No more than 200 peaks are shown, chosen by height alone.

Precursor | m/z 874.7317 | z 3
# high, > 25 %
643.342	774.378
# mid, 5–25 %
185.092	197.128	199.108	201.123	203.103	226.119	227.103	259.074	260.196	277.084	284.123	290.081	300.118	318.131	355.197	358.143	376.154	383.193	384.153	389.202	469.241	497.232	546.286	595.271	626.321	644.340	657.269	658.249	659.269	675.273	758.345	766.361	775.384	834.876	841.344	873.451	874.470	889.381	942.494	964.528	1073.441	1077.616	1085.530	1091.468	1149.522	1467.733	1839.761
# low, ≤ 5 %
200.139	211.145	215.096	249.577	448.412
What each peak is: 643.342 y6 | 774.378 y7 | 284.123 int. PEG | 644.340 y6 M+1 | 227.103 int. PE | 384.153 int. PGDN | 1149.522 y10 | 497.232 int. PGDNI | 383.193 int. PEGV | 659.269 int. PEGVEM(+15.99) | 277.084 int. EM(+15.99) | 775.384 y7 M+1 | 1085.530 y10-CH4SO | 300.118 b3-H2O | 259.074 int. EM(+15.99)-H2O | 318.131 b3 | 358.143 int. VEM(+15.99)-H2O | 1073.441 b10-H2O | 546.286 y5 | 185.092 b2-H2O | 1091.468 b10 | 766.361 y14²⁺ | 290.081 int. C(+57.02)E | 203.103 b2 | 376.154 int. VEM(+15.99) | 626.321 y6-NH3 | 260.196 y2 | 201.123 int. VT | 199.108 int. PE-CO | 211.145 int. LP
Peptide candidates:
#1 TTDVTGNC(+57.02)ELPEGVEM(+15.99)VMPGDNIK | fairly confident, 90%
Mods: carbamidomethylation on C8 and oxidation on M16 | Chemical formula: C107H176N28O42S3 | Monoisotopic mass: 2621.1659 Da | Mass error: +2.8 ppm | Cleavages seen: 8 of 23 | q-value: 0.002 | Precursor neutral mass: 2621.173 Da | Residues whose order the peaks leave open: V4-L10, P11-V14, E15-V17, G20-N22, I23-K24

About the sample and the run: Proteolytic enzyme: trypsin. Acquired on Q Exactive with HCD.